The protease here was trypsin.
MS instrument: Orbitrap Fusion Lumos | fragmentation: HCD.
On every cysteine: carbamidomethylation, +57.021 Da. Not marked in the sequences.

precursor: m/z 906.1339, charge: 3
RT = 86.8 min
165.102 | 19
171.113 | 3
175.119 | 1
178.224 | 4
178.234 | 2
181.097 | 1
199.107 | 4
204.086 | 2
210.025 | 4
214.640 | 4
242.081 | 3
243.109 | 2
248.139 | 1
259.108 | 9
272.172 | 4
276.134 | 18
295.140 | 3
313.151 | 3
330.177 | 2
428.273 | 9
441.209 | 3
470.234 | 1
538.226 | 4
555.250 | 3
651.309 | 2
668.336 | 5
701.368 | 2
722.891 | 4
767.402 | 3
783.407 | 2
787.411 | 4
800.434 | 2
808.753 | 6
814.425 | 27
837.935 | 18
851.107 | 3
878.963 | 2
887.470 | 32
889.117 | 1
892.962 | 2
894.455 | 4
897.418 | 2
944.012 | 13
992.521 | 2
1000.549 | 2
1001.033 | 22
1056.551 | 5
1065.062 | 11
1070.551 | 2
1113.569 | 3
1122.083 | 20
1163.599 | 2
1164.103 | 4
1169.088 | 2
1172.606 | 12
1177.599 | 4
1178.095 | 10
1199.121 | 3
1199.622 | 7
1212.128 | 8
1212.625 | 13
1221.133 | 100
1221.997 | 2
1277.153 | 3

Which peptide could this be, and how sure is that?
FQPTNQNIVTETITETVVTGDRPR
Conf.: 99%

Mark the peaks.
171.113 int(PT-CO); 175.119 y1; 181.097 int(PT-H2O); 199.107 int(PT); 214.640 y3++; 243.109 int(NQ); 248.139 a2; 259.108 b2-NH3; 272.172 y2; 276.134 b2; 295.140 int(PTN-H2O); 313.151 int(PTN); 428.273 y3; 441.209 int(QPTN); 470.234 int(NQNI); 555.250 int(PTNQN); 668.336 int(PTNQNI); 701.368 y6; 722.891 y13++; 783.407 y7-NH3; 787.411 y14++; 800.434 y7; 814.425 y22+++; 837.935 y15++; 878.963 y16-NH3++; 887.470 y16++; 944.012 y17++; 992.521 y18-NH3++; 1000.549 y9; 1001.033 y18++; 1056.551 y19-NH3++; 1065.062 y19++; 1113.569 y20-NH3++; 1122.083 y20++; 1163.599 y21-H2O++; 1164.103 y21-NH3++; 1172.606 y21++; 1212.128 y22-H2O++; 1212.625 y11-H2O; 1221.133 y22++